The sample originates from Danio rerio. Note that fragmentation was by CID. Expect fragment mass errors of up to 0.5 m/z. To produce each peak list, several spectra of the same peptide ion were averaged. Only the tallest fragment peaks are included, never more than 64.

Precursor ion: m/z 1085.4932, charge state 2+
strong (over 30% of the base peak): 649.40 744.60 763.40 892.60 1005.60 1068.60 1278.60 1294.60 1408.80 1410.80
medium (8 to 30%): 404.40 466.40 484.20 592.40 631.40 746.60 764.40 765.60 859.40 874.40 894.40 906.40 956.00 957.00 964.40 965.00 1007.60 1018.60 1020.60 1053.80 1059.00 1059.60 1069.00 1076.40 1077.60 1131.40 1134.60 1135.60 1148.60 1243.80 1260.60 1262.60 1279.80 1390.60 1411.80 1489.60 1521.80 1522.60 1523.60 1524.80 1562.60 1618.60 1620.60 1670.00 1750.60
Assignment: EIGSDFLNC(+57.02)EIENGGMLGSK (high)
Formula: C90H144N24O34S2
Calculated mass: 2168.9718 Da
Explained intensity: 56%
Bonds covered: 8 of 19
Stretches of unproven order: E1-L7, N13-G14, G15-M16, L17-K20
Peak assignments:
mz,ion
892.60,y9+
1408.80,y13+
763.40,y8+
649.40,y7+ or b6+
1005.60,y10+
1294.60,y12+
1278.60,b11+
744.60,b7-H2O+
631.40,b6-H2O+ or y7-H2O+
1076.40,precursor-H2O++
764.40,y8+ isotope
484.20,b5-H2O+
1521.80,y14+ or b13+
1260.60,b11-H2O+
1148.60,b10-NH3+
874.40,y9-H2O+
1018.60,b9-H2O+
404.40,y4+
592.40,y6+
859.40,b8-NH3+
1134.60,y11+
1390.60,b12-NH3+ or y13-H2O+